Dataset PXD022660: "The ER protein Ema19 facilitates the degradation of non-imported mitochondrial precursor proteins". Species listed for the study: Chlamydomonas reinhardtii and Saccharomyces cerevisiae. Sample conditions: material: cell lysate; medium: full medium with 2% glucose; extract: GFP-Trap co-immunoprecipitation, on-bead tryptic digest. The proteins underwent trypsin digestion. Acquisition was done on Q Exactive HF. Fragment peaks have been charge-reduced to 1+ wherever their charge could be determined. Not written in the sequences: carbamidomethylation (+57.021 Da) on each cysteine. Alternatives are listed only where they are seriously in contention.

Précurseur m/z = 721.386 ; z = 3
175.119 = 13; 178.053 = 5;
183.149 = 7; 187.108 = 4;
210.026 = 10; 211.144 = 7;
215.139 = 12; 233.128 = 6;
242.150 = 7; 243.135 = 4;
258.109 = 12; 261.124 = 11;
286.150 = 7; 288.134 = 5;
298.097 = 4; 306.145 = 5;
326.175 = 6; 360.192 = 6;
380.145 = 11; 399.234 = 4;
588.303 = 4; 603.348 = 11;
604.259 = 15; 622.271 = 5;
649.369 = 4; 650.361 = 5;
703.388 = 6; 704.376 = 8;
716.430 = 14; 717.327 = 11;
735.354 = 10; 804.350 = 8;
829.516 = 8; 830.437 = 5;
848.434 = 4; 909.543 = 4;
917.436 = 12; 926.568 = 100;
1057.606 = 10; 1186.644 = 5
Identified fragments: 603.348 (y5), 716.430 (y6), 829.516 (y7), 926.568 (y8), 1057.606 (y9), 1186.644 (y10), 243.135 (b2), 622.271 (b5), 735.354 (b6), 848.434 (b7), 909.543 (y8-NH3), 326.175 (b3-H2O), 604.259 (b5-H2O), 830.437 (b7-H2O), 215.139 (a2), 183.149 (int PL-CO), 211.144 (int PL), 242.150 (int LQ), 258.109 (int QE), 380.145 (int TYD)
Peptide call: ELTYDLLQEMPLLNQTIK
Confidence: 0.99
PTMs: none
Bonds covered: 10 of 17
From protein: Lanosterol 14-alpha demethylase CYP51 (ERG11, P10614)
Organism: Saccharomyces cerevisiae
Stretches of unproven order: E1-L2, T3-D5, N14-K18